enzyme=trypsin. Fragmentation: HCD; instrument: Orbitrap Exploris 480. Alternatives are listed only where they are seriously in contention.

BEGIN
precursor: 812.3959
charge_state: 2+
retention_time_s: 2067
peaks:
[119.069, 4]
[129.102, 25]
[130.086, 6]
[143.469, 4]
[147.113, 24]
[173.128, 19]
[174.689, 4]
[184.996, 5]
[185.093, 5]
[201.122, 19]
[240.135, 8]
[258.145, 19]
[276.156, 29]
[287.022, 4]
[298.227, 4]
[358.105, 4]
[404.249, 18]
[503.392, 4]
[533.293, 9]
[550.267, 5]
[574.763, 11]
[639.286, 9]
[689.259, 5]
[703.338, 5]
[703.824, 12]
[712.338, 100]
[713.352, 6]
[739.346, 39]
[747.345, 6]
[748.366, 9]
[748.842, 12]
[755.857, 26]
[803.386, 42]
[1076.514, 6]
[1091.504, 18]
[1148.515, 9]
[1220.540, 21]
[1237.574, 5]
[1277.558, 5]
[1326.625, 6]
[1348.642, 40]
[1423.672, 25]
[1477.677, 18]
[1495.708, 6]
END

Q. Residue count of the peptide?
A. It contains 13 residues.

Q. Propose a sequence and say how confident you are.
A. LSPSYEREEEKEK (0.99)

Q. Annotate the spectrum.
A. y1-H2O 129.102, y1-NH3 130.086, y1 147.113, a2 173.128, int SP 185.093, b2 201.122, y2-H2O 258.145, y2 276.156, y3 404.249, y4 533.293, y11-H2O++ 703.338, y11-NH3++ 703.824, y11++ 712.338, b12++ 739.346, y12-NH3++ 747.345, y12++ 755.857, prec-H2O++ 803.386, y8 1076.514, b9 1091.504, b10 1220.540, y10 1326.625, b11 1348.642, y11 1423.672, b12 1477.677

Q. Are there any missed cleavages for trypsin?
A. After R7 and K11; 2 in total.